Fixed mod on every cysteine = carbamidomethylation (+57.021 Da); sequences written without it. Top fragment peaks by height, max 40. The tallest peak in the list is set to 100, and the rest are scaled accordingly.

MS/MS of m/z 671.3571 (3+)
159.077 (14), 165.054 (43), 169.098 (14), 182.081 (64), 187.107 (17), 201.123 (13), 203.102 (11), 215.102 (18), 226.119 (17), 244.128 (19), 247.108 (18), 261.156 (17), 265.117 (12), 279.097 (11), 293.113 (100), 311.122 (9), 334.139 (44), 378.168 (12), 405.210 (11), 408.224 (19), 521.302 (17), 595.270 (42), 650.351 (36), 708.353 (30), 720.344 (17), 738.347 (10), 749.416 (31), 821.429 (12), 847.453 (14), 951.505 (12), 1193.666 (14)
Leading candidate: VDYVDKVLETTVEIFNK, probability 0.99
Precursor error: -0.9 ppm
Explained intensity: 30%
Bonds covered: 9 of 16
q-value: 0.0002
Source protein: Vacuolar protein sorting-associated protein 35 (Vps35, Q9EQH3)
Protein positions: 366-382
Taxon: Mus musculus
Measured neutral mass: 2011.049 Da
Residues the ladder does not order: V1-D2, V4-K6, V7-E9, N16-K17
Identified fragments:
m/z 187.107: a2
m/z 215.102: b2
m/z 244.128: y2-17
m/z 261.156: y2
m/z 378.168: b3
m/z 408.224: y3
m/z 521.302: y4
m/z 650.351: y5
m/z 720.344: b6
m/z 749.416: y6
m/z 951.505: y8

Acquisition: The sample derives from Mus musculus. The sample: material: whole brain lysate immunoprecipitate; treatment: anti-Gαo IP, GDP; dose: 100 µM nucleotide; extract: gel plug in-gel tryptic digest. Protease for the digest: trypsin. Instrument for these spectra: Q Exactive Plus.